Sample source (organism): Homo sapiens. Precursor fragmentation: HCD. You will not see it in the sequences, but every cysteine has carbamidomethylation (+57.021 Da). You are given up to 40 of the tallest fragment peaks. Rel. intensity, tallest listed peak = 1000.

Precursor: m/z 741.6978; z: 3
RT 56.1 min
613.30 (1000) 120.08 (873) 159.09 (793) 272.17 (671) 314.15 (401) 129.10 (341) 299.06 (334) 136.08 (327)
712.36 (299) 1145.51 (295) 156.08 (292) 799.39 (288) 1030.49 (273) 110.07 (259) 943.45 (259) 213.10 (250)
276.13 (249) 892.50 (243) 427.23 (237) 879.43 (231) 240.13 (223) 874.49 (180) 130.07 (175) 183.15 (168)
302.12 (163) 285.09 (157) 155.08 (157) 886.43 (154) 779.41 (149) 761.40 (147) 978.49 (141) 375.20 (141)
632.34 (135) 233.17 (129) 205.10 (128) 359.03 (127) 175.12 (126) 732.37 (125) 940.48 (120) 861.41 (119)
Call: EKFGAVFLWDSGSSVGEITGH
Reliability: very high, 99%
Could also be: none close
PTMs: none
Chemical formula: C101H147N25O32
Explained intensity: 68%
Backbone bonds with an ion: 14 of 20
Protein match: WD repeat-containing protein 1 (WDR1, O75083)
Position in protein: 125-145
Protein's organism: Homo sapiens
Measured neutral mass: 2222.072 Da
Stretches of unproven order: E1-V6, G16-E17
Explained peaks: 110.07 is imm(H), 120.08 is imm(F), 156.08 is y1, 159.09 is imm(W), 205.10 is int FG, 213.10 is y2, 240.13 is b2-H2O, 276.13 is int FGA, 302.12 is int WD, 314.15 is y3, 375.20 is int FGAV, 427.23 is y4, 613.30 is y6, 632.34 is b6, 712.36 is y7, 761.40 is b7-H2O, 779.41 is b7, 799.39 is y8, 874.49 is b8-H2O, 886.43 is y9, 892.50 is b8, 943.45 is y10, 1030.49 is y11, 1145.51 is y12